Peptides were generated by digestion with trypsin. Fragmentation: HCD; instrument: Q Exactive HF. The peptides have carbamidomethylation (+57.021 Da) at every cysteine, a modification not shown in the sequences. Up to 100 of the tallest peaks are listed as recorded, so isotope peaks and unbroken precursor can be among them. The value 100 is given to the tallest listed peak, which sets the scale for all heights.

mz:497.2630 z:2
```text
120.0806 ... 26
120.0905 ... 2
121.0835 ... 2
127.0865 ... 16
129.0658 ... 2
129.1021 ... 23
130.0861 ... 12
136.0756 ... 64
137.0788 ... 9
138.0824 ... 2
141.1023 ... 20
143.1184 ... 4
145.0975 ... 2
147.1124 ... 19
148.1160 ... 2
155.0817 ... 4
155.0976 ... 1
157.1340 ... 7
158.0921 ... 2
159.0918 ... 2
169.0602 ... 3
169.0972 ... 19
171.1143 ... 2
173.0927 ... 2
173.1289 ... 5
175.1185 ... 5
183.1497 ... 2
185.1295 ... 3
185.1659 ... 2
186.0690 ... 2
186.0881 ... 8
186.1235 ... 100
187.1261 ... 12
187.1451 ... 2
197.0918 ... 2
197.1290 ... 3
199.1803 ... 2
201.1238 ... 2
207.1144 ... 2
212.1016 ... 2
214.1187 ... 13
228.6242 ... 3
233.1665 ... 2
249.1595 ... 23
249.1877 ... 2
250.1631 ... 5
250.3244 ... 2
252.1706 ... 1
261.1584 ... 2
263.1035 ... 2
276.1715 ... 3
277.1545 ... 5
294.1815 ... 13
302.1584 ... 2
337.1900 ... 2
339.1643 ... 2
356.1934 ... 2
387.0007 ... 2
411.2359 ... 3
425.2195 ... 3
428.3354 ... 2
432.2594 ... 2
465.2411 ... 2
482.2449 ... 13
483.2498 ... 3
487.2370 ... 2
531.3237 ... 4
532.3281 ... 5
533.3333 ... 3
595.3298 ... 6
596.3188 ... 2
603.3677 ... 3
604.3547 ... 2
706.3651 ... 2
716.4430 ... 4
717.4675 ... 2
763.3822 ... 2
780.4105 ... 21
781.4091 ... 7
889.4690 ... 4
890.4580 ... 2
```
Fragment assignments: {"186.1235": "a2", "120.0806": "Imm-F", "129.1021": "y1-H2O", "780.4105": "y7", "147.1124": "y1", "214.1187": "b2", "482.2449": "y4", "294.1815": "y2", "130.0861": "y1-NH3", "187.1261": "a2 M+1", "186.0881": "internal GQ", "781.4091": "y7 M+1", "595.3298": "y5", "277.1545": "y2-NH3", "143.1184": "internal IG-CO", "483.2498": "y4 M+1", "425.2195": "y3", "276.1715": "y2-H2O", "356.1934": "internal GQIG", "197.0918": "b2-NH3", "148.1160": "y1 M+1", "121.0835": "Imm-F M+1", "158.0921": "internal GQ-CO", "763.3822": "y7-NH3", "706.3651": "y6-NH3", "171.1143": "internal IG"}
Best hit: NVGQIGMFK
Probability: 99%
Modifications: none | Molecular formula: C44H72N12O12S | Calculated mass: 992.5113 Da | Precursor error: +0.1 ppm | Intensity explained: 52% | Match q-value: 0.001 | Neutral mass: 992.511 Da | Stretches of unproven order: N1-V2, G3-Q4